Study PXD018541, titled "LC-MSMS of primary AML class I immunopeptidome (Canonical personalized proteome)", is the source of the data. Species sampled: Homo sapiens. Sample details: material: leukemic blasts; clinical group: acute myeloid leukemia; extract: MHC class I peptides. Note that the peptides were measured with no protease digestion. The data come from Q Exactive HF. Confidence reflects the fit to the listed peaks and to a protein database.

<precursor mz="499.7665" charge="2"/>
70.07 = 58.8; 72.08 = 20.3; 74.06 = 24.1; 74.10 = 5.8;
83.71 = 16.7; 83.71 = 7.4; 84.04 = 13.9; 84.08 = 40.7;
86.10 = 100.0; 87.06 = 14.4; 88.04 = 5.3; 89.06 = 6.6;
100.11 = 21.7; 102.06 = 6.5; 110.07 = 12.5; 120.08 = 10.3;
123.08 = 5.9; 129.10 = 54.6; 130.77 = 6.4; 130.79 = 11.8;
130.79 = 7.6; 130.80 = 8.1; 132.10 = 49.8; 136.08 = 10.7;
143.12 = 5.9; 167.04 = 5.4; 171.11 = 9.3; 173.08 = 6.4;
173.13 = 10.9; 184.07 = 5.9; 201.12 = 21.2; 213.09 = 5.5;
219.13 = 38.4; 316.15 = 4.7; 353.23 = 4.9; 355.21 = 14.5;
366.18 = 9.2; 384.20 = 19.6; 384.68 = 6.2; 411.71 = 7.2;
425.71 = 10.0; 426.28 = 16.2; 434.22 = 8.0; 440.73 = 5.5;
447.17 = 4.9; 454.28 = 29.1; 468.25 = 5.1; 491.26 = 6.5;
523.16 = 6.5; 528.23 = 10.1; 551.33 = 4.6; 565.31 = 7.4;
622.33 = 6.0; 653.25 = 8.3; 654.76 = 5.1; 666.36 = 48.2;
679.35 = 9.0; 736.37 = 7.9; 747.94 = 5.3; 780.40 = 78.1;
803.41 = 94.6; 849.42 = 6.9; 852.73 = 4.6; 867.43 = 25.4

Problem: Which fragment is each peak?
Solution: 132.10: y1+ +L; 219.13: y2+ +S; 355.21: b3+ +TPR; 454.28: b4+ +V; 551.33: b5+ +P; 666.36: b6+ +D; 780.40: b7+ +N; 867.43: b8+ +S; 434.22: b8++; 201.12: y2-H2O+; 316.15: y3-NH3+; 528.23: y5-NH3+; 440.73: y8-NH3++; 849.42: b8-H2O+; 74.06: a1+; 171.11: a2+; 426.28: a4+; 491.26: parent-NH3++; 213.09: internal PD; 353.23: internal PRV; 565.31: internal PRVPD; 679.35: internal PRVPDN; 70.07: Imm-P; 72.08: Imm-V; 86.10: Imm-L/I; 87.06: Imm-N; 88.04: Imm-D

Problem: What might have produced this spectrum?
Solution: TPRVPDNSL
Assignment confidence: 99%

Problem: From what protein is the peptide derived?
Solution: BTB/POZ domain-containing adapter for CUL3-mediated RhoA degradation protein 2 (TNFAIP1, Q13829), residues 258 to 266.

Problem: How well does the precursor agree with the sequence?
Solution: The error is -0.8 ppm, given a calculated m/z of 499.7669.

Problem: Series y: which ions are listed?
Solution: y1 and y2.